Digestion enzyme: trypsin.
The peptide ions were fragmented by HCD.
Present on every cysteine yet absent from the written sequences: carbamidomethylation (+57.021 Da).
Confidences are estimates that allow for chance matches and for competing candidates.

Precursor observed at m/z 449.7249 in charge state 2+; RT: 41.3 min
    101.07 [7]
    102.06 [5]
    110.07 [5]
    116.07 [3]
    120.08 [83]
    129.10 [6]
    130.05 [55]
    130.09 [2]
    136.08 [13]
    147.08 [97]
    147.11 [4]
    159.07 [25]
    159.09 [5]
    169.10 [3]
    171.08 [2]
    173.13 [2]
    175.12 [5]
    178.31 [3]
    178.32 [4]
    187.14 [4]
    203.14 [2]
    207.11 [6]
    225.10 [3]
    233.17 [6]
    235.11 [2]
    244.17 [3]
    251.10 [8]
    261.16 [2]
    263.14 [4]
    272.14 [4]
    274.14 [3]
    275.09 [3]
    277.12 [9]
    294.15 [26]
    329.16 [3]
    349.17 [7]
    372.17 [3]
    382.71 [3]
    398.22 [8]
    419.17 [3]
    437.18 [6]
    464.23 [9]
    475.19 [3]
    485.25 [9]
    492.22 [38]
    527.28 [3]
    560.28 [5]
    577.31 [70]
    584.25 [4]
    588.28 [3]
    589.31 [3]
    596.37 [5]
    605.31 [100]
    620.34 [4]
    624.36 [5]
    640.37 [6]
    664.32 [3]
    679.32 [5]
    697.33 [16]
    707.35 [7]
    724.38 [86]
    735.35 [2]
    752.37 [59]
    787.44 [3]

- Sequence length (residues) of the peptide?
  7 amino acid residues.

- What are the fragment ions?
  147.08 [y1], 294.15 [y2], 272.14 [b2], 329.16 [b3], 492.22 [b4], 605.31 [b5], 752.37 [b6], 130.05 [y1-NH3], 277.12 [y2-NH3], 475.19 [b4-NH3], 588.28 [b5-NH3], 735.35 [b6-NH3], 464.23 [a4], 577.31 [a5], 724.38 [a6], 233.17 [int. LF-CO], 261.16 [int. LF], 101.07 [imm(Q)], 120.08 [imm(F)], 136.08 [imm(Y)]

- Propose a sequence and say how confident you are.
  RDGYLFQ (fairly confident, 95%)

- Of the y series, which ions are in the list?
  y1 and y2.

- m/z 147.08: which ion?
  It is y1 at m/z 147.08: the last residue (Q), charge 1+.

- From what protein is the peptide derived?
  Histidine-rich glycoprotein (HRG, P04196), residues 43 to 49.